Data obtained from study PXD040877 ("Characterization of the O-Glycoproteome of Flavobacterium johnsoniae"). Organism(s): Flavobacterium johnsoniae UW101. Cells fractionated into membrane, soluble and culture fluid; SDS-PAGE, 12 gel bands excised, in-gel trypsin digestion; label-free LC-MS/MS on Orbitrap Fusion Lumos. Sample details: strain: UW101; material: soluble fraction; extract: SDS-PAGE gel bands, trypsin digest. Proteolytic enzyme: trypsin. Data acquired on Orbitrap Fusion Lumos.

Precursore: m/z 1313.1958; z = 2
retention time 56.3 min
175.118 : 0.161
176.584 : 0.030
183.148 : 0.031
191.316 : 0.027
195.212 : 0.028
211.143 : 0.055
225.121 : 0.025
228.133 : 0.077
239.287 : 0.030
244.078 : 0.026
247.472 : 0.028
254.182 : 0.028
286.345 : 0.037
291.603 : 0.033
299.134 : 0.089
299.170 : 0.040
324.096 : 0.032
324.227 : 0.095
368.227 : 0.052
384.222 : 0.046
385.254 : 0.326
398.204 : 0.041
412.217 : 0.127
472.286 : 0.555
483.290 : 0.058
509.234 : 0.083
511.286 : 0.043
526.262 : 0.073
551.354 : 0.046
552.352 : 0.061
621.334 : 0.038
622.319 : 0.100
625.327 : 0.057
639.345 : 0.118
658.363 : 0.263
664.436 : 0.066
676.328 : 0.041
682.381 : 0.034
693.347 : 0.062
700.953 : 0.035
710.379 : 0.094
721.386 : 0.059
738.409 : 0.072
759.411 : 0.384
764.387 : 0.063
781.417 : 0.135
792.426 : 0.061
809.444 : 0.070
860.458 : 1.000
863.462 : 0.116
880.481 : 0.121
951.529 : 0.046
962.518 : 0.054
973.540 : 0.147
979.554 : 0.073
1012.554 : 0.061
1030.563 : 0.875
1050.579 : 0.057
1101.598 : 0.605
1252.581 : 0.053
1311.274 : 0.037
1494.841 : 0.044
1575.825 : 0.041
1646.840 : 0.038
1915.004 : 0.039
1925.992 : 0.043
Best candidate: VPSNLNLAAVAPLLC[+47.9847]AGITTWSPLR
P(correct): 90%
Modifications: trioxidation on C15; Molecular formula: C117H193N31O35S; Theoretical neutral mass: 2624.3996 Da; Precursor error: -8.6 ppm; Bond coverage: 18 of 24; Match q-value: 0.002; Taxon: Flavobacterium johnsoniae; Order taken from the database: V1-N4, P12-L14, P23-L24
Ion assignments:
- y1, 175.118
- int PL-CO, 183.148
- int PL, 211.143
- int NL, 228.133
- int PSN, 299.134
- int NLA, 299.170
- int PLL, 324.227
- y3-NH3, 368.227
- y3, 385.254
- b4, 398.204
- int PSNL, 412.217
- y4, 472.286
- a5, 483.290
- b5, 511.286
- int PSNLN, 526.262
- b6, 625.327
- int PSNLNL, 639.345
- y5, 658.363
- b7-NH3, 721.386
- b7, 738.409
- y6, 759.411
- b8-NH3, 792.426
- b8, 809.444
- y7, 860.458
- b9-NH3, 863.462
- b9, 880.481
- b10-NH3, 962.518
- y8, 973.540
- b10, 979.554
- y9-H2O, 1012.554
- y9, 1030.563
- b11, 1050.579
- y10, 1101.598
- y11, 1252.581
- y14, 1575.825
- y15, 1646.840